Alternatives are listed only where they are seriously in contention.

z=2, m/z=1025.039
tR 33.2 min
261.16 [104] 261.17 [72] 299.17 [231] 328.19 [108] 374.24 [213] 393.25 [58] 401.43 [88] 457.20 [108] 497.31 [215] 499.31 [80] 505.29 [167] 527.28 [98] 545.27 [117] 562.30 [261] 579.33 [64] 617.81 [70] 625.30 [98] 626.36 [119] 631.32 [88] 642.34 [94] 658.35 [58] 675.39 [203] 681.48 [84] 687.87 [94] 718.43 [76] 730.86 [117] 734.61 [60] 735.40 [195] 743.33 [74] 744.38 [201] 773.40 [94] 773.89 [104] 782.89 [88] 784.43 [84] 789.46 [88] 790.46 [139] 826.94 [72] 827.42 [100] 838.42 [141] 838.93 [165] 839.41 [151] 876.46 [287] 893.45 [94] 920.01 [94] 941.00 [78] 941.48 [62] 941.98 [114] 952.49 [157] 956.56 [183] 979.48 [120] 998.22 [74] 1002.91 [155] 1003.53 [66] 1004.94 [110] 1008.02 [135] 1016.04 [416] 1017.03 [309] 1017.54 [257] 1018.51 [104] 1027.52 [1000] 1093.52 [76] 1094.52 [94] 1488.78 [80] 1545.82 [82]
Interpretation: IGQVVEHESNPAILGMINK
Match probability: 0.50
Next best: LGQVVEHESNPAILGMINK (0.50)
I/L variants: identical fragment masses.
Neutral mass: 2048.063 Da
Peaks accounted for under the best match: 261.16 is y2; 374.24 is y3; 505.29 is y4; 562.30 is y5; 675.39 is y6; 956.56 is y9; 299.17 is b3; 497.31 is b5; 626.36 is b6; 979.48 is b9; 1093.52 is b10; 631.32 is b12^2; 687.87 is b13^2; 744.38 is b14^2; 838.42 is b16^2; 545.27 is y5-NH3; 658.35 is y6-NH3; 735.40 is b14-H2O^2; 1016.04 is precursor-H2O^2; 838.93 is b16^2 isotope; 1094.52 is b10 isotope

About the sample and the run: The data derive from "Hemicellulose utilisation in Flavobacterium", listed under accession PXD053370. The sample was taken from Flavobacterium sp. F52. The sample: strain: DSM2064 (UW101); material: whole cells; medium: minimal A medium with glucose. Digestion: trypsin. Analysis was carried out on Orbitrap Fusion.